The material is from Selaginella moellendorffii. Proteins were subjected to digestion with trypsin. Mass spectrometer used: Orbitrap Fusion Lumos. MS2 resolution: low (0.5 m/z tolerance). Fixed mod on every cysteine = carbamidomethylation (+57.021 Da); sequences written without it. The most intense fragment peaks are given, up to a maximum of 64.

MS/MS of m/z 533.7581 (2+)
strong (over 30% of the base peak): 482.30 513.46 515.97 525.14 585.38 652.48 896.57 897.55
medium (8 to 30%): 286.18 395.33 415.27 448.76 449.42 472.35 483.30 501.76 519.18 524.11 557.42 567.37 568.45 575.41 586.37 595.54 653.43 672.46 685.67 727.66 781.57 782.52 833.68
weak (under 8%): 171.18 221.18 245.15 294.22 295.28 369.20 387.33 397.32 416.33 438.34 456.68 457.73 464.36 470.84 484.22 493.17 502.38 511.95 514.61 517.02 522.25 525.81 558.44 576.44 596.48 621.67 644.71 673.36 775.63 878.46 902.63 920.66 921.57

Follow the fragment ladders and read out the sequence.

The precursor ion (m/z 533.7581, charge 2+) has a neutral mass of 1065.502 Da.

y series, reading in from the C-terminus, initial value water plus a proton (19.018):
y2 294.22: +275.20 = a gap that may be C(+57.02) + D, or F + K/Q, or K/Q + M(+15.99) (this step gives no order)
y3 395.33: +101.11 = T
y4 482.30: +86.97 = S
y5 595.54: +113.24 = L/I
y6 652.48: +56.94 = G
y7 781.57: +129.09 = E
y8 896.57: +115.00 = D
Intact peptide (MH+) less the final y ion: 169.94 = a gap that may be A + V, or G + L/I (this step gives no order)

b ladder, starting at 1.007 for a proton, read from the N-terminus:
b2 171.18: +170.17 = a gap that may be A + V, or G + L/I (this step gives no order)
b3 286.18: +115.00 = D
b4 415.27: +129.09 = E
b5 472.35: +57.08 = G
b6 585.38: +113.03 = L/I
b7 672.46: +87.08 = S
b9 920.66: +248.20 = a gap that may be F + T, or M(+15.99) + T (this step gives no order)
Step from the last b ion to MH+ less water: 127.84 = K/Q

From b 920.66, y 294.22 and the neutral mass: 147.36 = a mass that would fit F, or M(+15.99)

Combined: <gap 170.17>DEGLST<gap 147.36>(K/Q). These steps give only the mass of each gap. I and L are not distinguished.

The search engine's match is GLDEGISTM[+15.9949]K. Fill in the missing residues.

Gap 170.17 -> GL (170.106)
Gap 147.36 -> M[+15.9949] (147.035)
The whole peptide comes to 1065.501 Da, against 1065.502 measured.

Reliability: confident
Fragment assignments: 482.30 -> y4, 896.57 -> y8, 525.14 -> parent-H2O^2, 652.48 -> y6, 585.38 -> b6, 897.55 -> y8 isotope, 781.57 -> y7, 415.27 -> b4, 567.37 -> b6-H2O, 448.76 -> y8^2, 483.30 -> y4 isotope, 586.37 -> b6 isotope, 653.43 -> y6 isotope, 595.54 -> y5, 395.33 -> y3, 672.46 -> b7, 782.52 -> y7 isotope, 472.35 -> b5, 568.45 -> b6-H2O isotope, 557.42 -> a6, 286.18 -> b3, 596.48 -> y5 isotope, 464.36 -> y4-H2O, 878.46 -> y8-H2O, 920.66 -> b9, 294.22 -> y2, 673.36 -> b7 isotope, 902.63 -> b9-H2O, 387.33 -> a4, 397.32 -> b4-H2O, 921.57 -> b9 isotope, 416.33 -> b4 isotope, 171.18 -> b2